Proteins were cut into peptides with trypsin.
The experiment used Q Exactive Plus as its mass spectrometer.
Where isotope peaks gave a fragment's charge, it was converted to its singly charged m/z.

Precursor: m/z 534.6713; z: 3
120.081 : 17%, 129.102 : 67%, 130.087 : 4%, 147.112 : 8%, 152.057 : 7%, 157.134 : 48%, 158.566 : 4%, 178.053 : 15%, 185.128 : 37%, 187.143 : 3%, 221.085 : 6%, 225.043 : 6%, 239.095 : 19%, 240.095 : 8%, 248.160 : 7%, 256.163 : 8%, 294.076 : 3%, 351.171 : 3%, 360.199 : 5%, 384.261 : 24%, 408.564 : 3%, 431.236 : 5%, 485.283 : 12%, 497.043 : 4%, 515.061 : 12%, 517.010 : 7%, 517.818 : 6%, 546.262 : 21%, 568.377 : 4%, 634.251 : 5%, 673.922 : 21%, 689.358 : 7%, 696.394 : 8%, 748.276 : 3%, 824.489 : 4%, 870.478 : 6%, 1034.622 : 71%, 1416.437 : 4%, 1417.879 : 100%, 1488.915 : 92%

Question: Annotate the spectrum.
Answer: immonium F 120.081, y1-H2O 129.102, y1-NH3 130.087, y1 147.112, a2 157.134, b2 185.128, y2 248.160, b3 256.163, internal-AAKL 384.261, y9++ 517.818, b6 568.377, y12++ 673.922, y6 696.394, y7 824.489, y9 1034.622, y13 1417.879, y14 1488.915

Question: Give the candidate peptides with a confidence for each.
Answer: LAAAKLPIKTTFVTK (99%)

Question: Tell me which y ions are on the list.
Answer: y1, y2, y6, y7, y9, y12, y13 and y14.

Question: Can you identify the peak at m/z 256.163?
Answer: That's b3 at m/z 256.163, in other words the first 3 residues (LAA), charge 1+.